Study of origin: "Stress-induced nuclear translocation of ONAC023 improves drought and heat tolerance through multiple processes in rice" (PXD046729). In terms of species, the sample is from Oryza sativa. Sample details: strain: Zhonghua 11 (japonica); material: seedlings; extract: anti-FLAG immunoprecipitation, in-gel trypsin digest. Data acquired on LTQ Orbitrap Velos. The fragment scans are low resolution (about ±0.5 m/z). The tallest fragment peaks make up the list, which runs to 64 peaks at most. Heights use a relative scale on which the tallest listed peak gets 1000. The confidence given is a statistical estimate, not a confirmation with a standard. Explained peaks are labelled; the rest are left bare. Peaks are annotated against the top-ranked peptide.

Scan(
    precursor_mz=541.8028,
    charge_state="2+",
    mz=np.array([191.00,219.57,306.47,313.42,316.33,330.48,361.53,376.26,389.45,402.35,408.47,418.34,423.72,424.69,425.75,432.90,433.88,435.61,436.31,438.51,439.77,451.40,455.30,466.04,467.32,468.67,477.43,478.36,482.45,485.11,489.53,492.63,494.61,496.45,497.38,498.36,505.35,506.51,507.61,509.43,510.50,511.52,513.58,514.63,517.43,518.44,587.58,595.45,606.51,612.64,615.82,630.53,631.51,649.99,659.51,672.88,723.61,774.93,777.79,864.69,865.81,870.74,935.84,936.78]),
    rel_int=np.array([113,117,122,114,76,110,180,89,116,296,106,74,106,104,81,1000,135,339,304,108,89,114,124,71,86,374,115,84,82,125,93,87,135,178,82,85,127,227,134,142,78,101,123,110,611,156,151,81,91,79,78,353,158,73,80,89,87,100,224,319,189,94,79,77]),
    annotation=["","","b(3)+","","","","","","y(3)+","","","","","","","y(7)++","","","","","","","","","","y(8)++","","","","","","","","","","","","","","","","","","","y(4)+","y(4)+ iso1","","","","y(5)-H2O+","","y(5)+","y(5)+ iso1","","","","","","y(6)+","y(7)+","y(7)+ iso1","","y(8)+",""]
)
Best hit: FASM(+15.99)LKELK (confidence 0.99)
Mods: oxidation on M4
Mass error: +6.3 ppm
Cleavages seen: 6 of 8